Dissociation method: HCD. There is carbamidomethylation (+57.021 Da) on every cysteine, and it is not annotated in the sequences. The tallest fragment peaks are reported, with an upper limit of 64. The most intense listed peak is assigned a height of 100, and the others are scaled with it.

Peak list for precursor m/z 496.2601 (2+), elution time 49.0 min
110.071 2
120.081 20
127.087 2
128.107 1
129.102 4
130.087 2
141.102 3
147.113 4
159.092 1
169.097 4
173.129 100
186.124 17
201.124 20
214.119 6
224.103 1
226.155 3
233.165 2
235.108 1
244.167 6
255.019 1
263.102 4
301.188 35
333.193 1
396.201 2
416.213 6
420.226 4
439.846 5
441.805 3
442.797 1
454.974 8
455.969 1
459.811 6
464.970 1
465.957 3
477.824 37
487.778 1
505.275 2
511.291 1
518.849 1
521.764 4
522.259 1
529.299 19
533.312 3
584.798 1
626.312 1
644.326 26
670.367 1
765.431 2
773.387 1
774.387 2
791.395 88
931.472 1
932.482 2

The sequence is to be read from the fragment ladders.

Since the precursor at m/z 496.2601 has charge 2+, its neutral mass is 990.506 Da.

The y ladder begins at 19.018 (water plus a proton) and is read from the C-terminus:
y1 147.113: +128.095 = K
y2 244.167: +97.054 = P
y3 301.188: +57.021 = G
y4 416.213: +115.025 = D
y5 529.299: +113.086 = L/I
y6 644.326: +115.027 = D
y7 791.395: +147.069 = F
Final y -> MH+: 200.12 = a gap consistent with L/I + S, or T + V

Putting the steps together: [200.12]FDLDGPK. This is not a full sequence. I and L are not distinguished.

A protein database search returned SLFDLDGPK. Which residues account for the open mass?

SL accounts for the 200.12 gap (calc. 200.116).
The whole peptide comes to 990.502 Da, against 990.506 measured.

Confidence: 0.99
Assignments:
  120.081 immonium F
  129.102 y1-H2O
  130.087 y1-NH3
  147.113 y1
  173.129 a2
  201.124 b2
  226.155 y2-H2O
  235.108 internal FD-CO
  244.167 y2
  263.102 internal FD
  301.188 y3
  396.201 y7^2
  416.213 y4
  511.291 y5-H2O
  529.299 y5
  626.312 y6-H2O
  644.326 y6
  773.387 y7-H2O
  791.395 y7